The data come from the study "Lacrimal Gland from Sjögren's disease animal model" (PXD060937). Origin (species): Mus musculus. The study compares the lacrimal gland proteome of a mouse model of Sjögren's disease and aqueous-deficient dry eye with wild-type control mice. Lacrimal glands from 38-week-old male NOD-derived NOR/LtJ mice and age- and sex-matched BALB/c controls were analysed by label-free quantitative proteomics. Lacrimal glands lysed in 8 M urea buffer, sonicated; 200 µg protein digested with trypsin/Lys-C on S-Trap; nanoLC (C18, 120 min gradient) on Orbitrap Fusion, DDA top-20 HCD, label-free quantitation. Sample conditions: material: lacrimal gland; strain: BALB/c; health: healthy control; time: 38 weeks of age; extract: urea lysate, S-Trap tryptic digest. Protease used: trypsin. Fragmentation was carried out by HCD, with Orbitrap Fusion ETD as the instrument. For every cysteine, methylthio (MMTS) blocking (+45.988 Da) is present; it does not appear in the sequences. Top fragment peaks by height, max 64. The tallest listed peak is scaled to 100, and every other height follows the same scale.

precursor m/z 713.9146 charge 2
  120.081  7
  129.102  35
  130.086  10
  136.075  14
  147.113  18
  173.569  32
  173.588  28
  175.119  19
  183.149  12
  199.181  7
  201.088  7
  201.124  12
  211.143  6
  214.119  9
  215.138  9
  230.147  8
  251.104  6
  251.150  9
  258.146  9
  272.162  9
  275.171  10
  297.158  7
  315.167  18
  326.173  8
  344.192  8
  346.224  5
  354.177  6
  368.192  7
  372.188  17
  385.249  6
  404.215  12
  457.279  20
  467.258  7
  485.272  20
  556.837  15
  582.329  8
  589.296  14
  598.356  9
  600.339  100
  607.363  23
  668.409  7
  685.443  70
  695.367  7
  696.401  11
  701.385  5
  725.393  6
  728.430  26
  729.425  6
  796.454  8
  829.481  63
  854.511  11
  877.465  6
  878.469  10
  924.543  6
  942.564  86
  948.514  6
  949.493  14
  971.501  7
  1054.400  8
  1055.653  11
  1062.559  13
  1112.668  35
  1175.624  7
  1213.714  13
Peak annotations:
600.34 → y6
942.56 → y9
829.48 → y8
129.10 → y1-H2O
1112.67 → y11
728.43 → y7
607.36 → y12(2+)
457.28 → a6
485.27 → b6
315.17 → b4
147.11 → y1
372.19 → b5
556.84 → y11(2+)
1213.71 → y12
201.12 → y2-NH3
404.22 → y4
1055.65 → y10
130.09 → y1-NH3
275.17 → y3
214.12 → b3
598.36 → b7
215.14 → internal IT
258.15 → y3-NH3
272.16 → internal TGI
582.33 → y6-H2O
344.19 → a5
326.17 → internal PVE
467.26 → b6-H2O
297.16 → b4-H2O
354.18 → b5-H2O
924.54 → b10
First choice: GGVTGIITKPVEGAK
P(correct): 0.99
Lower-ranked matches: none found
Modified residues: none
Molecular formula: C63H111N17O20
Monoisotopic mass: 1425.8191 Da
Precursor mass error: -3.1 ppm
Explained intensity: 62%
Bond coverage: 11 of 14
From protein: Intermembrane lipid transfer protein VPS13C (Vps13c, Q8BX70)
Position in protein: 3525-3539
Specificity: one end was not made by the enzyme
Residues whose order the peaks leave open: G1-V3, G13-A14